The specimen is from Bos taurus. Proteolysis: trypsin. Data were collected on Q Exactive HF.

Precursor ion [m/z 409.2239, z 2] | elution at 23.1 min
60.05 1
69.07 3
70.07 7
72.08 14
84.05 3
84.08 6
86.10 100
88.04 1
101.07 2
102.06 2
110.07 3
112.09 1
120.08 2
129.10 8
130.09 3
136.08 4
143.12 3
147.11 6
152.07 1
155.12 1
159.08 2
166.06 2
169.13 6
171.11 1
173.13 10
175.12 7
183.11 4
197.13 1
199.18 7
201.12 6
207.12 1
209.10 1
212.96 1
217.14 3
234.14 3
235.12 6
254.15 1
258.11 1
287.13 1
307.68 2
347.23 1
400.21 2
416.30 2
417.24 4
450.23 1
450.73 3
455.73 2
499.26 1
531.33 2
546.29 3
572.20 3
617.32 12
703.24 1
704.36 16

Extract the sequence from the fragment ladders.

A neutral mass of 816.433 Da follows from the precursor at m/z 409.2239 with charge 2+.

y series, read from the C-terminus, beginning at water plus a proton (19.018):
y1 175.12: +156.10 = R
y3 417.24: +242.12 = a gap (could be E + L/I, or K + N, or N + Q, in either order)
y4 546.29: +129.05 = E
y5 617.32: +71.03 = A
y6 704.36: +87.04 = S
Last y ion to whole peptide (MH+): 113.08 = L/I

What the steps support is LSAE<gap 242.12>R; they leave the rest open. L stands for leucine or isoleucine, which have the same mass.

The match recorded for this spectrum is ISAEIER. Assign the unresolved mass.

242.12 = IE (calculated 242.127)
Whole peptide: calculated 816.434 Da, measured 816.433.

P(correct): 98%
Assigned peaks:
60.05  Imm-S
84.05  Imm-E-H2O
86.10  Imm-L/I
102.06  Imm-E
112.09  Imm-R-NH3
159.08  int(SA)
173.13  a2
175.12  y1
183.11  b2-H2O
201.12  b2
254.15  b3-H2O
287.13  y2-NH3
417.24  y3
546.29  y4
617.32  y5
704.36  y6